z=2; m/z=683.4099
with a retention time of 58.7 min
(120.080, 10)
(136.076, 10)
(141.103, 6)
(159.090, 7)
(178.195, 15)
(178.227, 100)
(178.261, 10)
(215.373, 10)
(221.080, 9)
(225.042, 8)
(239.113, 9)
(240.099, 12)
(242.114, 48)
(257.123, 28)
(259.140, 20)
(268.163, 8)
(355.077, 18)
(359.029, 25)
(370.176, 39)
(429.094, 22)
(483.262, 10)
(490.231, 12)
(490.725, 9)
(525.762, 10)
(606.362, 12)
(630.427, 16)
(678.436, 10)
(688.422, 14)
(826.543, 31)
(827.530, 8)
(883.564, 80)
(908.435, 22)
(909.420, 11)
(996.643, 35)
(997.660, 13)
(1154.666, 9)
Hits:
* (ac)-AQQLGPVASVLLK (0.90)
Modifications: acetylation on the N-terminus
Formula: C62H108N16O18
Calculated mass: 1364.8028 Da
Precursor error: +1.8 ppm
Share of listed intensity explained: 36%
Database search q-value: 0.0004
Interpreted peaks: b(2) (242.114); b(3) (370.176); b(4) (483.262); y(6) (630.427); y(8) (826.543); y(9) (883.564); y(10) (996.643)

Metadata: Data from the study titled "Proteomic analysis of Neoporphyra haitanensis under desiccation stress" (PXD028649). Sampled organism(s): Pyropia haitanensis. Cleavage enzyme: trypsin. MS2 spectra: HCD, acquired on Orbitrap Fusion Lumos.